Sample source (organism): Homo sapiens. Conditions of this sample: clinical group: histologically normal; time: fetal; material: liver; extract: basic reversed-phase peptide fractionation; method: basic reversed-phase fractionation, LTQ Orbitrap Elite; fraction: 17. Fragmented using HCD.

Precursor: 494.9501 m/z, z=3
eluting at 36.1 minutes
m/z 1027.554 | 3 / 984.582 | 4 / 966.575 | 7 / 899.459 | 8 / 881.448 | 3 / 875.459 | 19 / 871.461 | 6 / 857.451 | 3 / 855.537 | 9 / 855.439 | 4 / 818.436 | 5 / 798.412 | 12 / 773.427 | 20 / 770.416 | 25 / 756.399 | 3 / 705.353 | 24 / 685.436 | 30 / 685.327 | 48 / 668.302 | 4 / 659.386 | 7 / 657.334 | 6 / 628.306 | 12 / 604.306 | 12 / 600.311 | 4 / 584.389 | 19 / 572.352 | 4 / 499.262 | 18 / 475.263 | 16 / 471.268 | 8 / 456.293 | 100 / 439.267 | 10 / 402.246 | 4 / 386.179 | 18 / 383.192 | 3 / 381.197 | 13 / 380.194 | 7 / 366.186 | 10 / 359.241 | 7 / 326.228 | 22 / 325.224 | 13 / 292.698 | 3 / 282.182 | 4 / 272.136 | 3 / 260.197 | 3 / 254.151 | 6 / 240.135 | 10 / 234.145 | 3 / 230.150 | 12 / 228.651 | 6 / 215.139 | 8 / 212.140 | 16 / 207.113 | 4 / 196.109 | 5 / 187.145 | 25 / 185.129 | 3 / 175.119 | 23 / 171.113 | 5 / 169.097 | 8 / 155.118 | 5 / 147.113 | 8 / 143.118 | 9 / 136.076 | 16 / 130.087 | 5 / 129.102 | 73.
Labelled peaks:
175.119,y1
359.241,y3
456.293,y4
228.651,y4^2
584.389,y5
292.698,y5^2
685.436,y6
855.537,y8
984.582,y9
272.136,b2
386.179,b3
499.262,b4
628.306,b5
685.327,b6
798.412,b7
899.459,b8
1027.554,b9
439.267,y4-NH3
966.575,y9-H2O
668.302,b6-NH3
881.448,b8-H2O
471.268,a4
600.311,a5
657.334,a6
770.416,a7
871.461,a8
143.118,internal GI-CO
169.097,internal PA
171.113,internal GI
185.129,internal AI
187.145,internal IT-CO
212.140,internal TK-H2O
215.139,internal IT
230.150,internal TK
282.182,internal PAI
ID: RDNIQ(deam)GITKPAIR
Confidence in the match: firm
Modified residues: deamidation on Q5; Chemical formula: C63H111N21O20; Monoisotopic mass: 1481.8314 Da; Precursor mass error: -2.0 ppm; Protein's organism: Homo sapiens; Neutral mass: 1481.828 Da; Order not fixed by the main ion series: R1-D2, A11-I12